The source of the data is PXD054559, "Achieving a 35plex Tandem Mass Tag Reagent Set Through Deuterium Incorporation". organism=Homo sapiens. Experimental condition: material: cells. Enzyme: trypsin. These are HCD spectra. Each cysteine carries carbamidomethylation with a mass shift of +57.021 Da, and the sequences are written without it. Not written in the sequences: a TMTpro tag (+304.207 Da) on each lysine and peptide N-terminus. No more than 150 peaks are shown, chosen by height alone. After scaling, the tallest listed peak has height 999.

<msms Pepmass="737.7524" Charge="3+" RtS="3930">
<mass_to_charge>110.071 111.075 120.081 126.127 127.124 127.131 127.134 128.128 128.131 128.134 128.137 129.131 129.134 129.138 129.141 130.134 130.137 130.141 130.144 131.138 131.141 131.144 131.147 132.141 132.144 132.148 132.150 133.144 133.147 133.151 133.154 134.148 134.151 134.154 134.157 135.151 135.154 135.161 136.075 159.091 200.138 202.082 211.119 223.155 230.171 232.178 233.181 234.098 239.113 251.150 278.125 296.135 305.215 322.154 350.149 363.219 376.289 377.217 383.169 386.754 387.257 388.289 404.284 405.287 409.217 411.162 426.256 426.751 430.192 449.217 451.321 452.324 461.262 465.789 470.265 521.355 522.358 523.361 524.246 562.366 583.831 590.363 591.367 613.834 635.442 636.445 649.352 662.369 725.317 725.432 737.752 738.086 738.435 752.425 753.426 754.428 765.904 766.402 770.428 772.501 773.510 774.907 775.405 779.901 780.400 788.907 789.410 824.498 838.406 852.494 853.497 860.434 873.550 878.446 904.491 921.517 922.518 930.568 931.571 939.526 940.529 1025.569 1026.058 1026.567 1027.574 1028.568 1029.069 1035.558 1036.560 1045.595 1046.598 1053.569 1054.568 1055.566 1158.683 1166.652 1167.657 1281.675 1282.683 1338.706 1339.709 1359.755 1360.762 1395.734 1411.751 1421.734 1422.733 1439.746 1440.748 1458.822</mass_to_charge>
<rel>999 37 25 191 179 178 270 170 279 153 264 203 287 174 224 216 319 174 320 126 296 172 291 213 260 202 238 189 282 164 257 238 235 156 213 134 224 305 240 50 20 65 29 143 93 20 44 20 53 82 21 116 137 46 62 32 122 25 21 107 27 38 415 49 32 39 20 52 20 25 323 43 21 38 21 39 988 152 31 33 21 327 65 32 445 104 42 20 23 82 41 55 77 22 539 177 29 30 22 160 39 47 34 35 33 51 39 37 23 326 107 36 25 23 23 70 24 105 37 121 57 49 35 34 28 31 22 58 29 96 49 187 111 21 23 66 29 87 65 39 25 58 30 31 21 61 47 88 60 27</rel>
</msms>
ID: VWYVSNIDGTHIAK (confident, 99%)
PTMs: only the fixed ones | Chemical formula: C90[13C]14H161N21[15N]4O27 | Mass error: +0.4 ppm | Intensity explained: 94% | Cleavages seen: 13 of 13 | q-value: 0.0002 | From protein: Glucose-6-phosphate isomerase (GPI, P06744) | Location: 181-194 | Protein's organism: Homo sapiens
Peak labels: 110.07 -> immonium H | 522.36 -> y2 | 753.43 -> b3 | 635.44 -> y3 | 404.28 -> b1 | 590.36 -> b2 | 852.49 -> b4 | 451.32 -> y1 | 130.14 -> tag reporter | 130.14 -> tag reporter | 135.16 -> tag reporter | 131.14 -> tag reporter | 131.15 -> tag reporter | 129.13 -> tag reporter | 133.15 -> tag reporter | 128.13 -> tag reporter | 127.13 -> tag reporter | 128.14 -> tag reporter | 132.14 -> tag reporter | 133.15 -> tag reporter | 136.08 -> immonium Y | 134.15 -> tag reporter | 132.15 -> tag reporter | 134.15 -> tag reporter | 135.15 -> tag reporter | 129.14 -> tag reporter | 130.13 -> tag reporter | 134.16 -> tag reporter | 132.14 -> tag reporter | 129.13 -> tag reporter | 132.15 -> tag reporter | 126.13 -> tag reporter | 133.14 -> tag reporter | 1053.57 -> b6 | 127.12 -> tag reporter | 127.13 -> tag reporter | 754.43 -> b3+i | 130.14 -> tag reporter | 129.14 -> tag reporter | 131.14 -> tag reporter | 128.13 -> tag reporter | 133.15 -> tag reporter | 772.50 -> y4 | 134.15 -> tag reporter | 128.13 -> tag reporter | 523.36 -> y2+i | 223.16 -> int HI-CO | 305.22 -> tag ion | 135.15 -> tag reporter | 131.14 -> tag reporter | 376.29 -> a1 | 939.53 -> b5 | 296.14 -> int GTH | 1054.57 -> b6+i | 386.75 -> y4^2 | 853.50 -> b4+i | 930.57 -> y6 | 636.45 -> y3+i | 1045.60 -> y7 | 1439.75 -> b10 | 1281.68 -> b8 | 725.43 -> a3 | 251.15 -> int HI | 921.52 -> b5-H2O | 1166.65 -> b7 | 1282.68 -> b8+i | 591.37 -> b2+i | 202.08 -> int SN | 350.15 -> int WY | 1421.73 -> b10-H2O | 1440.75 -> b10+i | 1359.76 -> y10 | 1035.56 -> b6-H2O | 940.53 -> b5+i | 738.09 -> prec^3+i | 239.11 -> int TH | 788.91 -> b11^2 | 159.09 -> immonium W | 1046.60 -> y7+i | 405.29 -> b1+i | 1025.57 -> a6 | 1422.73 -> b10-H2O+i | 322.15 -> int WY-CO | 452.32 -> y1+i | 737.75 -> prec^3 | 411.16 -> int DGTH | 789.41 -> b11^2+i | 773.51 -> y4+i | 1338.71 -> b9 | 465.79 -> y6^2 | 931.57 -> y6+i | 111.08 -> immonium H+i | 824.50 -> a4 | 779.90 -> b11-H2O^2 | 1026.57 -> a6+i | 562.37 -> a2 | 780.40 -> b11-H2O^2+i | 409.22 -> int GTHI | 1028.57 -> y7-NH3 | 1360.76 -> y10+i | 1036.56 -> b6-H2O+i | 211.12 -> int TH-CO | 1167.66 -> b7+i | 1027.57 -> a6+2i | 1458.82 -> y11 | 387.26 -> y4^2+i | 1339.71 -> b9+i | 873.55 -> y5 | 449.22 -> int WYV | 922.52 -> b5-H2O+i | 1158.68 -> y8 | 904.49 -> y13^2 | 1411.75 -> a10 | 278.13 -> int GTH-H2O | 1055.57 -> b6+2i | 430.19 -> int SNID